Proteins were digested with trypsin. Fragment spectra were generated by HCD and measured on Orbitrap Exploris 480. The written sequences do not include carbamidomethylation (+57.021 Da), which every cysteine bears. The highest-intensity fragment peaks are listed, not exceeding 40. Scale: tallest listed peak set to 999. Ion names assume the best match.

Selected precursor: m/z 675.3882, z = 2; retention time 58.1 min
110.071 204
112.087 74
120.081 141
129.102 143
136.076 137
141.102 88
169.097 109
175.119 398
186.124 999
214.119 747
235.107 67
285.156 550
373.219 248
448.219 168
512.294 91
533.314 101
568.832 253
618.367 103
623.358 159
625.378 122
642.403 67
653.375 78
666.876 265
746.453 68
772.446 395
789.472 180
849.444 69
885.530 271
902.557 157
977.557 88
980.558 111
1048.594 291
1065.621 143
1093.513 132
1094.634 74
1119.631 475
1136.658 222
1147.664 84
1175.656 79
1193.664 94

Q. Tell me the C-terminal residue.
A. Arginine, symbol R.

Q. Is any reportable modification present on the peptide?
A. None to report.

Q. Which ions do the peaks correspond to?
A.
ion	m/z
R-NH3 immonium	112.087
F immonium	120.081
Y immonium	136.076
y1	175.119
a2	186.124
b2	214.119
AY internal	235.107
b3	285.156
y3	373.219
b4	448.219
y4-NH3	512.294
y8^2+	533.314
y9^2+	568.832
y10^2+	618.367
y5-NH3	625.378
y5	642.403
p-NH3^2+	666.876
y6-NH3	772.446
y6	789.472
y7-NH3	885.530
y7	902.557
b8	977.557
y8-NH3	1048.594
y8	1065.621
y9-NH3	1119.631
y9	1136.658
a10	1147.664
b10	1175.656

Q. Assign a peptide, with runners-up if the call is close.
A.
1) NVAYIFIRPTR (very strong)

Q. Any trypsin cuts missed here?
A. None were missed.

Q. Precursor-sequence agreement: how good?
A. m/z (calc) = 675.3881; error = +0.2 ppm.